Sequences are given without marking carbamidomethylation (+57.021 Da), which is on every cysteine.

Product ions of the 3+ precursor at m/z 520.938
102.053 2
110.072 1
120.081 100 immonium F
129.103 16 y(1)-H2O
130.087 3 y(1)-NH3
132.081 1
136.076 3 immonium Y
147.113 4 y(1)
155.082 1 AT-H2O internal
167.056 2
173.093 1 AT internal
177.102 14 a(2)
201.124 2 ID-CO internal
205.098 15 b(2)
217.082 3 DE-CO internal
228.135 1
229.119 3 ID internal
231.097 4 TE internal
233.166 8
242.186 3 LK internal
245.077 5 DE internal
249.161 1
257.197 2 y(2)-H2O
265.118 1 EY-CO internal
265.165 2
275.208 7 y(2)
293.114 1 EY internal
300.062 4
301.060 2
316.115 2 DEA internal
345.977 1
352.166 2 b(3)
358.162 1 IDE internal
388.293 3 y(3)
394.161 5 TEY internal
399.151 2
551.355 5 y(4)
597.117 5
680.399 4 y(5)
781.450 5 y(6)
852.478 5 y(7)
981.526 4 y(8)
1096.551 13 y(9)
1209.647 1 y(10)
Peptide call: FGFIDEATEYLKK (firm)
Modifications: none; Elemental formula: C74H109N15O22; Calculated monoisotopic mass: 1559.7872 Da; Share of listed intensity explained: 88%; Protein: Iron-containing alcohol dehydrogenase (TPE_0336, S5ZJU8); Position in protein: 42-54; Measured neutral mass: 1559.792 Da

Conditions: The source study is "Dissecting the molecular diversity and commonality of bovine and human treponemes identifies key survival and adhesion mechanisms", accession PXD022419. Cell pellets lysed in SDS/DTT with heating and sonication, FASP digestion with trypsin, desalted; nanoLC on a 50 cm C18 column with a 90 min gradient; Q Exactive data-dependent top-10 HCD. Experimental condition: organism: Treponema pedis; material: cell pellet. The protein sample was treated with trypsin for digestion. Tandem mass spectra were obtained on Q Exactive.